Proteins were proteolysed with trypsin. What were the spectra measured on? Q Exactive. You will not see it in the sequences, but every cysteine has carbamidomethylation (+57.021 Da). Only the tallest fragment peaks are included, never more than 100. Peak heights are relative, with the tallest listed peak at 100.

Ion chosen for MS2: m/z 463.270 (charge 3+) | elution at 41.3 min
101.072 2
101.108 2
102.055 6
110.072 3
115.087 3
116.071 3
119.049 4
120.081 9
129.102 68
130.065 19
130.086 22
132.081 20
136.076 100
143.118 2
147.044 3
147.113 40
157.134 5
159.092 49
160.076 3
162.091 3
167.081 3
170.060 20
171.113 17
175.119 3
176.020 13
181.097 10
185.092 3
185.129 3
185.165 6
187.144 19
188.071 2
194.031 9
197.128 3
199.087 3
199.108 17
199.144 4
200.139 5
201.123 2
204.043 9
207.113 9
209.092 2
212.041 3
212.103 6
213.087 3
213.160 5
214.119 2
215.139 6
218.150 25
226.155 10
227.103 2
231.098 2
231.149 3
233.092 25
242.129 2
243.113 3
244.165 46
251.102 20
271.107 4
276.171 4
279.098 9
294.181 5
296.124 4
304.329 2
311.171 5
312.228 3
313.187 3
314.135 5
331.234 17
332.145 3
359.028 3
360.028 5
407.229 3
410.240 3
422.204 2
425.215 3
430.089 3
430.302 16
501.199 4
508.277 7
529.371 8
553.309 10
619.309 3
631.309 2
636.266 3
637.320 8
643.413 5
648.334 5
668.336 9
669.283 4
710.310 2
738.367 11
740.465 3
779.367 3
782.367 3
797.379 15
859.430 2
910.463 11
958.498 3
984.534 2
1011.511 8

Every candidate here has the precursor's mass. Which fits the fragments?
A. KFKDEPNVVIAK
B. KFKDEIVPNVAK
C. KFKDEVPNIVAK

A (KFKDEPNVVIAK).

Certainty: 0.99
Marked peaks:
- 101.11: a1+
- 102.06: imm(E)
- 120.08: imm(F)
- 129.10: y1-H2O+
- 130.09: y1-NH3+
- 147.11: y1+
- 200.14: y2-H2O+
- 201.12: y2-NH3+
- 218.15: y2+
- 276.17: b2+
- 331.23: y3+
- 430.30: y4+
- 529.37: y5+
- 631.31: b5-NH3+
- 643.41: y6+
- 648.33: b5+
- 740.47: y7+
- 859.43: b7+
- 958.50: b8+
- 984.53: y9+